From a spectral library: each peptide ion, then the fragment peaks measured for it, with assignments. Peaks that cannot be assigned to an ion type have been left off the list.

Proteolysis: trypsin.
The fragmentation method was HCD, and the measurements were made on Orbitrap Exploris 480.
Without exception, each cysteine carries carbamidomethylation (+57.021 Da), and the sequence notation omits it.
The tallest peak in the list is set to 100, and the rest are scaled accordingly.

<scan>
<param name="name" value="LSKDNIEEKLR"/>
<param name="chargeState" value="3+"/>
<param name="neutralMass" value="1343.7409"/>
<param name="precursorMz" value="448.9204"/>
<mz>102.055 173.128 175.119 201.123 216.134 288.203 411.227 416.299 508.772 545.342 558.288 572.821 607.333 607.825 616.336 674.383 901.511 1016.537</mz>
<h>26 41 27 23 13 11 21 14 21 29 15 47 10 17 100 41 11 25</h>
<annotation>"E immonium" "a2" "y1" "b2" "SK internal" "y2" "y10 3+" "y3" "y8 2+" "y4" "b5" "y9 2+" "y10-H2O 2+" "y10-NH3 2+" "y10 2+" "y5" "y7" "y8"</annotation>
</scan>
Posterior probability: 99%

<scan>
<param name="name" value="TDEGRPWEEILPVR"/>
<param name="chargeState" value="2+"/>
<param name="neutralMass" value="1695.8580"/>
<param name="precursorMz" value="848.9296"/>
<mz>175.119 354.214 371.240 559.245 597.414 676.378 726.454 740.899 839.935 840.429 971.420 1100.470 1138.627 1326.636 1522.742</mz>
<h>23 12 7 11 7 29 7 100 9 15 6 9 29 14 8</h>
<annotation>"y1" "y3-NH3" "y3" "b5" "y5" "y11 2+" "y6" "y12 2+" "precursor-H2O 2+" "precursor-NH3 2+" "b8" "b9" "y9" "b11" "b13"</annotation>
</scan>
Posterior probability: 90%

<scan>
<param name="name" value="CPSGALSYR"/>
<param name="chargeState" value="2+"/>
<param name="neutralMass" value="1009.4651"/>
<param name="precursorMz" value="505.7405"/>
<mz>133.043 136.075 175.119 230.093 425.210 425.724 496.732 538.300 609.330 666.359 753.390 850.441</mz>
<h>45 22 55 21 28 55 52 41 18 48 100 34</h>
<annotation>"a1" "Y immonium" "y1" "a2" "y3" "y8 2+" "precursor-H2O 2+" "y4" "y5" "y6" "y7" "y8"</annotation>
</scan>
Posterior probability: 99%

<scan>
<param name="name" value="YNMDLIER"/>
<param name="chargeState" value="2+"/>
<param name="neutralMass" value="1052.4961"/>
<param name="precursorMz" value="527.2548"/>
<mz>102.055 136.076 175.119 278.113 530.330 645.356 776.397 890.440</mz>
<h>15 100 27 16 26 43 36 19</h>
<annotation>"E immonium" "Y immonium" "y1" "b2" "y4" "y5" "y6" "y7"</annotation>
</scan>
Posterior probability: 99%

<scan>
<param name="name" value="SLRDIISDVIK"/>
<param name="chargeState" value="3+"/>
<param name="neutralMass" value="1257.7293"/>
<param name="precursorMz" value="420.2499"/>
<mz>129.102 130.086 147.112 173.128 185.164 201.123 203.066 213.159 236.628 260.196 302.134 359.265 472.249 474.291 557.340 561.323 585.334 674.408 698.417</mz>
<h>29 11 29 21 12 9 6 6 12 25 33 11 53 12 31 85 100 14 8</h>
<annotation>"y1-H2O" "y1-NH3" "y1" "a2" "VI-CO internal" "b2" "SD internal" "VI internal" "b4 2+" "y2" "SDV internal" "y3" "b4" "y4" "a5" "y5" "b5" "y6" "b6"</annotation>
</scan>
Posterior probability: 99%

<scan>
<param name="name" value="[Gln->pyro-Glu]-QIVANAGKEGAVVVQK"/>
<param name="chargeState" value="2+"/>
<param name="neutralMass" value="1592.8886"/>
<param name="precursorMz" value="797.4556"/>
<mz>101.071 129.102 130.086 147.113 228.134 257.161 258.144 275.171 285.156 324.192 374.240 395.231 473.308 509.272 580.308 600.342 635.859 685.393 700.440 788.940 829.477 1014.594 1022.526 1085.632 1121.594 1199.673 1220.665 1319.732</mz>
<h>33 67 30 79 40 55 73 96 26 93 88 32 51 30 87 41 55 39 37 50 64 100 37 55 60 33 60 40</h>
<annotation>"Q immonium" "y1-H2O" "y1-NH3" "y1" "VQ internal" "y2-H2O" "y2-NH3" "y2" "VAN internal" "b3" "y3" "b4" "y4" "b5" "b6" "y12 2+" "y13 2+" "y14 2+" "y7" "precursor-NH3 2+" "y8" "y10" "b11" "y11" "b12" "y12" "b13" "b14"</annotation>
</scan>
Posterior probability: 99%